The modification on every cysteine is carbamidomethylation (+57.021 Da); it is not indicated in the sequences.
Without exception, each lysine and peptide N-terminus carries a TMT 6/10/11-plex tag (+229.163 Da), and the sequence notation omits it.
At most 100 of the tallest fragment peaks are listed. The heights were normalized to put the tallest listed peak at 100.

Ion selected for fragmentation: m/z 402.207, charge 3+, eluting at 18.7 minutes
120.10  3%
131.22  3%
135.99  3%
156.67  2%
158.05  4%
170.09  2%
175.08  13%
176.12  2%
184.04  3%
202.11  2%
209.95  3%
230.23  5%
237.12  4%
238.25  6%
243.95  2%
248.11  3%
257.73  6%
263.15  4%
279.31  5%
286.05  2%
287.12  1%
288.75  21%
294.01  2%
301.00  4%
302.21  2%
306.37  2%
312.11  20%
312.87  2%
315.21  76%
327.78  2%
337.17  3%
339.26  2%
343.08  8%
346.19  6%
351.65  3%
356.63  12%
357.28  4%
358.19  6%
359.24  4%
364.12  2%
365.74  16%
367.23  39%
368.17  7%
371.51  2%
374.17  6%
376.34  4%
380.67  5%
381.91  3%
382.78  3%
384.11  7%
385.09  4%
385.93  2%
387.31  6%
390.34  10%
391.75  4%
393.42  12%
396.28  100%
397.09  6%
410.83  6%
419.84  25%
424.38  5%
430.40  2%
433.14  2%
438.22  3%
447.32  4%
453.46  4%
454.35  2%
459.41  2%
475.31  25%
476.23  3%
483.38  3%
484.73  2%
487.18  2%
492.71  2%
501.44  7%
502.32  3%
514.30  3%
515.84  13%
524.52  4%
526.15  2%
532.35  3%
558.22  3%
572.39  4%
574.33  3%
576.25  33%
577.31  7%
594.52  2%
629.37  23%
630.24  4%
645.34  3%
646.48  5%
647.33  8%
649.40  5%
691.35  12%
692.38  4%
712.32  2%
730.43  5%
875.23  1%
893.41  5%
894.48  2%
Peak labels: [(175.08, "y1 +R"), (312.11, "y2 +H"), (475.31, "y3 +Y"), (576.25, "y4 +T"), (288.75, "y4^2+"), (691.35, "y5 +D"), (346.19, "y5^2+"), (419.84, "y6^2+ +F"), (367.23, "b1 +H"), (514.30, "b2 +F"), (629.37, "b3 +D"), (315.21, "b3^2+"), (730.43, "b4 +T"), (365.74, "b4^2+"), (893.41, "b5 +Y"), (515.84, "b6^2+ +H"), (356.63, "b4-H2O^2+"), (396.28, "parent-H2O^3+"), (120.10, "immonium F"), (135.99, "immonium Y"), (368.17, "b1 13C"), (476.23, "y3 13C"), (577.31, "y4 13C"), (630.24, "b3 13C"), (692.38, "y5 13C"), (894.48, "b5 13C")]
Possible identities:
#1 HFDTYHR (0.99)
Molecular formula: C52[13C]4H78N15[15N]O14
Explained intensity: 64%
Cleavages seen: 6 of 6
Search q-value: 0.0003
Species: Homo sapiens
Observed mass: 1203.599 Da

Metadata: Derived from Homo sapiens. Recorded for this sample: fraction: 18. Proteolysis was carried out with trypsin. Fragmentation by CID; spectra measured on Orbitrap Fusion Lumos. Fragment m/z values are accurate only to about 0.5.